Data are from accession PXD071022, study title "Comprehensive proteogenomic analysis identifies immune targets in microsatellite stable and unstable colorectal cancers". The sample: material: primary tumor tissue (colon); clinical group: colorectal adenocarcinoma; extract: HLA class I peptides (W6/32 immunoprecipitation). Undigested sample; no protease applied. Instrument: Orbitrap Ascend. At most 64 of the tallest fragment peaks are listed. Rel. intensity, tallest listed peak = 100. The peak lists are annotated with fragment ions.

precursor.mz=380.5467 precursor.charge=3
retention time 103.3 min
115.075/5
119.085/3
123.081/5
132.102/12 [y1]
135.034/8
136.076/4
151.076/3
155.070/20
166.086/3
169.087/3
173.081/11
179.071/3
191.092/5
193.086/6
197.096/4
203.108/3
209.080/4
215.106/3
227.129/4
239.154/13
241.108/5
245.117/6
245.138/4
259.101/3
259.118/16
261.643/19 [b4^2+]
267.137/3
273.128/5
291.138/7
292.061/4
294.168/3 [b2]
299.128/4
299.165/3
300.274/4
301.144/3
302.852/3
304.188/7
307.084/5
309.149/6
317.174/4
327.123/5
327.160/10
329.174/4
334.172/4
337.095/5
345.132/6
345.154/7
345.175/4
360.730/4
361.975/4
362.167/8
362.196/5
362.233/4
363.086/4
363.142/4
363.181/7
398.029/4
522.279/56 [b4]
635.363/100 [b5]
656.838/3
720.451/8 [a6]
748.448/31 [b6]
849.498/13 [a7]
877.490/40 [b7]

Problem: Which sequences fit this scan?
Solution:
  RHLDLIEML	0.99

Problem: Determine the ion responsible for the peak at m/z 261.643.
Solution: The identity of the m/z 261.643 peak is b4^2+: the first 4 residues (RHLD), charge 2+.

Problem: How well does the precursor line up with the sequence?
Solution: Theoretical m/z = 380.5462, thus error = +1.2 ppm.

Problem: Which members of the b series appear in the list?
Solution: b2, b4, b5, b6 and b7.